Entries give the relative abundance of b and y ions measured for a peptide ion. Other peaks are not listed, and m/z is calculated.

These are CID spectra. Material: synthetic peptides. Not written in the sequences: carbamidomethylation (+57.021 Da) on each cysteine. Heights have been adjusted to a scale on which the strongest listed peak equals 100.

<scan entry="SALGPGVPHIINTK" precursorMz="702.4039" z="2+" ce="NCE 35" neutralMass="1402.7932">
<mz>248.16 329.18 362.20 411.75 465.26 475.29 483.26 538.32 566.83 582.32 588.37 623.37 658.89 725.43 816.44 822.48 921.55 929.52 978.57 1042.60 1075.63 1132.65 1156.65 1257.69</mz>
<intensity>1 2 6 2 7 10 2 30 35 17 4 19 2 2 3 100 4 10 3 9 19 8 3 2</intensity>
<label>"y(2)" "b(4)" "y(3)" "y(7)++" "b(10)++" "y(4)" "b(6)" "y(10)++" "y(11)++" "b(7)" "y(5)" "y(12)++" "y(13)++" "y(6)" "b(9)" "y(7)" "y(8)" "b(10)" "y(9)" "b(11)" "y(10)" "y(11)" "b(12)" "b(13)"</label>
</scan>

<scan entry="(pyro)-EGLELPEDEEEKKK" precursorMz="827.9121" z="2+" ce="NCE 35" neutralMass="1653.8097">
<mz>275.21 282.14 403.30 411.19 524.27 532.35 566.28 622.82 661.39 687.34 690.81 743.89 754.86 772.40 790.43 905.46 1034.50 1131.55 1244.64 1508.71</mz>
<intensity>2 6 3 23 6 4 17 26 3 3 1 2 2 4 19 9 4 100 5 6</intensity>
<label>"y(2)" "b(3)" "y(3)" "b(4)" "b(5)" "y(4)" "y(9)++" "y(10)++" "y(5)" "y(11)++" "b(12)++" "y(12)++" "b(13)++" "y(13)++" "y(6)" "y(7)" "y(8)" "y(9)" "y(10)" "b(13)"</label>
</scan>

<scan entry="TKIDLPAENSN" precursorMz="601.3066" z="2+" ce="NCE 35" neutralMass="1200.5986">
<mz>220.09 230.15 334.14 343.23 458.26 463.18 534.22 535.28 571.34 631.27 668.40 739.43 744.35 859.38 868.48 972.46 982.52 1069.55</mz>
<intensity>2 4 4 3 13 2 3 8 94 100 3 5 10 3 11 7 5 6</intensity>
<label>"y(2)" "b(2)" "y(3)" "b(3)" "b(4)" "y(4)" "y(5)" "b(10)++" "b(5)" "y(6)" "b(6)" "b(7)" "y(7)" "y(8)" "b(8)" "y(9)" "b(9)" "b(10)"</label>
</scan>

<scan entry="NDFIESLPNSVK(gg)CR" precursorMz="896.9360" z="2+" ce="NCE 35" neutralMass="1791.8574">
<mz>335.15 377.15 487.75 490.23 577.29 619.27 652.32 676.36 706.30 708.87 763.39 782.40 819.39 839.91 877.43 974.48 1087.57 1174.60 1216.58 1303.64 1416.73 1458.72</mz>
<intensity>2 11 2 4 14 4 1 3 4 2 4 3 7 3 2 100 10 15 2 12 2 2</intensity>
<label>"y(2)" "b(3)" "y(7)++" "b(4)" "y(3)" "b(5)" "y(10)++" "y(4)" "b(6)" "y(11)++" "y(5)" "y(12)++" "b(7)" "y(13)++" "y(6)" "y(7)" "y(8)" "y(9)" "b(11)" "y(10)" "y(11)" "b(12)"</label>
</scan>

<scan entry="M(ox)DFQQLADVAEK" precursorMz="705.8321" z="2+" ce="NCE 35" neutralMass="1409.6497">
<mz>263.07 276.16 347.19 410.14 446.26 501.27 538.20 561.29 574.80 632.33 666.26 745.41 779.34 850.38 873.47 965.40 1001.53 1064.47 1135.51 1148.59 1263.62 1264.55</mz>
<intensity>19 11 44 44 30 3 23 67 8 100 34 79 41 27 73 21 62 32 15 27 4 18</intensity>
<label>"b(2)" "y(2)" "y(3)" "b(3)" "y(4)" "y(9)++" "b(4)" "y(5)" "y(10)++" "y(6)" "b(5)" "y(7)" "b(6)" "b(7)" "y(8)" "b(8)" "y(9)" "b(9)" "b(10)" "y(10)" "y(11)" "b(11)"</label>
</scan>

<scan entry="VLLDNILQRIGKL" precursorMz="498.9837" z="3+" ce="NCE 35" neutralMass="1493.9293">
<mz>213.16 357.73 414.28 441.27 470.82 527.84 585.35 586.40 641.90 668.40 682.42 698.44</mz>
<intensity>12 1 4 4 7 4 20 5 100 2 6 16</intensity>
<label>"b(2)" "y(6)++" "y(7)++" "b(4)" "y(8)++" "y(9)++" "y(10)++" "y(5)" "y(11)++" "b(6)" "b(12)++" "y(12)++"</label>
</scan>

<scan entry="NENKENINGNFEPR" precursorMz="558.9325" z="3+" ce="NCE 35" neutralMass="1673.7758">
<mz>175.12 244.09 272.17 274.64 331.67 358.14 360.18 365.16 401.21 417.20 421.70 473.74 478.73 486.23 507.24 530.76 548.28 595.28 615.27 637.79 659.33 662.33 702.31 716.35 719.35 729.32 780.87 833.39 842.40</mz>
<intensity>2 19 50 4 6 2 2 6 31 29 35 12 42 4 17 10 60 2 6 19 8 21 29 100 46 25 8 42 27</intensity>
<label>"y(1)" "b(2)" "y(2)" "y(4)++" "y(5)++" "b(3)" "y(6)++" "b(6)++" "y(3)" "y(7)++" "b(7)++" "y(8)++" "b(8)++" "b(4)" "b(9)++" "y(9)++" "y(4)" "y(10)++" "b(5)" "b(11)++" "y(11)++" "y(5)" "b(12)++" "y(12)++" "y(6)" "b(6)" "y(13)++" "y(7)" "b(7)"</label>
</scan>

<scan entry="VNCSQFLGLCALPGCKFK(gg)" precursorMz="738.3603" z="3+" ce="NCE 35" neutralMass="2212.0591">
<mz>214.12 261.16 374.15 408.22 425.72 461.18 482.26 536.32 589.24 597.79 654.33 682.84 696.35 753.37 812.92 849.39 850.42 876.95 903.43 906.41 920.47 963.51 976.96 1000.48 1019.50 1034.55 1057.50 1194.58 1250.57 1363.65 1364.68</mz>
<intensity>1 2 4 2 29 1 4 3 6 3 2 15 6 5 11 7 100 3 1 4 22 4 2 47 3 3 6 1 10 5 3</intensity>
<label>"b(2)" "y(1)" "b(3)" "y(2)" "y(6)++" "b(4)" "y(7)++" "y(3)" "b(5)" "y(9)++" "y(10)++" "y(11)++" "y(4)" "y(5)" "y(13)++" "b(7)" "y(6)" "y(14)++" "b(16)++" "b(8)" "y(15)++" "y(7)" "b(17)++" "y(16)++" "b(9)" "y(8)" "y(17)++" "y(9)" "b(11)" "b(12)" "y(11)"</label>
</scan>

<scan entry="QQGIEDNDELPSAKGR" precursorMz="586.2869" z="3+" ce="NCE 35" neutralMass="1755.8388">
<mz>257.12 308.18 360.24 364.72 429.25 431.27 486.76 518.30 543.78 556.27 601.29 615.36 665.82 671.30 722.36 728.44 750.87 791.87 814.90</mz>
<intensity>1 13 1 9 6 1 2 3 7 4 21 17 100 2 5 4 33 1 2</intensity>
<label>"b(2)" "y(6)++" "y(3)" "y(7)++" "y(8)++" "y(4)" "y(9)++" "y(5)" "y(10)++" "b(5)" "y(11)++" "y(6)" "y(12)++" "b(6)" "y(13)++" "y(7)" "y(14)++" "b(15)++" "y(15)++"</label>
</scan>

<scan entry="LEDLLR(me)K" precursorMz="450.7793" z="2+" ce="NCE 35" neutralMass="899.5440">
<mz>147.11 243.13 272.20 317.23 329.72 358.16 377.73 394.24 430.31 471.24 543.40 658.42 754.45 787.47</mz>
<intensity>2 20 3 6 28 16 2 24 12 2 19 100 8 11</intensity>
<label>"y(1)" "b(2)" "y(4)++" "y(2)" "y(5)++" "b(3)" "b(6)++" "y(6)++" "y(3)" "b(4)" "y(4)" "y(5)" "b(6)" "y(6)"</label>
</scan>

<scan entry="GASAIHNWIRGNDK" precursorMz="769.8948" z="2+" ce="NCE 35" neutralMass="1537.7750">
<mz>262.14 287.14 326.16 376.18 400.22 433.20 501.76 537.28 553.80 570.29 582.31 589.31 626.83 639.33 651.32 662.35 696.84 702.39 705.87 741.38 837.40 888.47 950.48 1002.51 1106.59 1139.57 1163.61 1252.65 1277.65 1392.68 1410.72</mz>
<intensity>2 6 1 1 6 10 3 24 9 28 3 20 11 17 14 11 99 17 100 15 10 21 16 37 16 43 2 5 10 4 2</intensity>
<label>"y(2)" "b(4)" "b(7)++" "y(3)" "b(5)" "y(4)" "y(8)++" "b(6)" "b(10)++" "y(9)++" "b(11)++" "y(5)" "y(10)++" "b(12)++" "b(7)" "y(11)++" "b(13)++" "y(6)" "y(12)++" "y(13)++" "b(8)" "y(7)" "b(9)" "y(8)" "b(10)" "y(9)" "b(11)" "y(10)" "b(12)" "b(13)" "y(12)"</label>
</scan>

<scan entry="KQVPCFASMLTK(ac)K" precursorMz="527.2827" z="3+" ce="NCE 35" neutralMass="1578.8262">
<mz>227.14 257.16 266.18 307.16 317.22 331.70 356.23 375.21 380.69 410.73 416.21 418.27 453.28 459.73 484.27 531.35 564.28 581.79 612.81 613.31 632.31 662.39 717.37 726.37 749.42 760.38 820.46 831.42 918.45 967.53 1049.49</mz>
<intensity>11 3 4 7 31 15 64 33 26 13 97 88 4 44 14 8 5 100 50 30 27 39 63 13 73 19 17 22 13 4 4</intensity>
<label>"b(4)++" "b(2)" "y(4)++" "b(5)++" "y(2)" "y(5)++" "b(3)" "y(6)++" "b(6)++" "y(7)++" "b(7)++" "y(3)" "b(4)" "b(8)++" "y(8)++" "y(4)" "y(9)++" "b(10)++" "y(10)++" "b(5)" "b(11)++" "y(5)" "b(12)++" "y(12)++" "y(6)" "b(6)" "y(7)" "b(7)" "b(8)" "y(8)" "b(9)"</label>
</scan>

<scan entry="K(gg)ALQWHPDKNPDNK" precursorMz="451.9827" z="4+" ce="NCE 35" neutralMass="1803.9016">
<mz>147.11 237.12 261.16 277.47 294.14 309.82 314.18 355.51 358.19 376.18 406.88 415.70 417.54 427.27 439.74 444.90 460.22 464.23 473.24 497.92 515.59 521.60 532.76 545.78 553.61 555.32 587.28 609.82 625.80 666.84 689.83 715.37 741.40 746.37 781.89 878.46 927.45</mz>
<intensity>1 8 26 4 4 2 6 2 3 2 2 2 6 6 24 1 3 31 16 22 100 8 4 4 4 2 3 17 8 9 3 6 2 1 3 2 1</intensity>
<label>"y(1)" "y(4)++" "y(2)" "y(7)+++" "y(5)++" "y(8)+++" "b(2)" "y(9)+++" "y(6)++" "y(3)" "b(9)+++" "y(7)++" "y(10)+++" "b(3)" "b(6)++" "b(10)+++" "y(11)+++" "y(8)++" "y(4)" "y(12)+++" "b(12)+++" "y(13)+++" "y(9)++" "b(8)++" "b(13)+++" "b(4)" "y(5)" "b(9)++" "y(10)++" "b(10)++" "y(11)++" "y(6)" "b(5)" "y(12)++" "y(13)++" "b(6)" "y(8)"</label>
</scan>